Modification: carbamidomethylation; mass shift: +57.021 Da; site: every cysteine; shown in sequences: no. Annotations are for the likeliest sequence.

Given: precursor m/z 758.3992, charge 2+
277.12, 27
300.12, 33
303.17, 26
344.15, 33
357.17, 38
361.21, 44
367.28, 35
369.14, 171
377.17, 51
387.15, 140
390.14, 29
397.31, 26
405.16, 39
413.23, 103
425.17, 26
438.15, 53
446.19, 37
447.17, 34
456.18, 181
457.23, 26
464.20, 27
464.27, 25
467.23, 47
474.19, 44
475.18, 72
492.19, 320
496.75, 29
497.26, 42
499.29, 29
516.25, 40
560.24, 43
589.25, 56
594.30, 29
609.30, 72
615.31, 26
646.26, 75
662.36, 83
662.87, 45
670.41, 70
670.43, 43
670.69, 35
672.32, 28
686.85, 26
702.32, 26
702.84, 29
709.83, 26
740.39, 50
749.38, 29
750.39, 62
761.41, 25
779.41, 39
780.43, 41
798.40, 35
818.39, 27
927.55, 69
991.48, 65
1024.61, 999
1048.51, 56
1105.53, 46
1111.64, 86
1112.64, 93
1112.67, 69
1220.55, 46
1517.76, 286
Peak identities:
  361.21 y3 +DVK
  670.41 y6 +PVL
  927.55 y9 +GLS
  464.27 y9 2+
  1024.61 y10 +P
  1111.64 y11 +S
  405.16 b4
  492.19 b5 +S
  589.25 b6 +P
  646.26 b7 +G
  662.36 y13-H2O 2+
  387.15 b4-H2O
  474.19 b5-H2O
  464.20 a5
  749.38 prec-H2O 2+
  1112.64 y11 iso1
Leading candidate: SSTESPGLSPVLDVK [80%]

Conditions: Species sampled: Caulobacter vibrioides NA1000. The sample: strain: NA1000; medium: PYE. The proteins were cleaved with trypsin. Spectra from timsTOF Pro.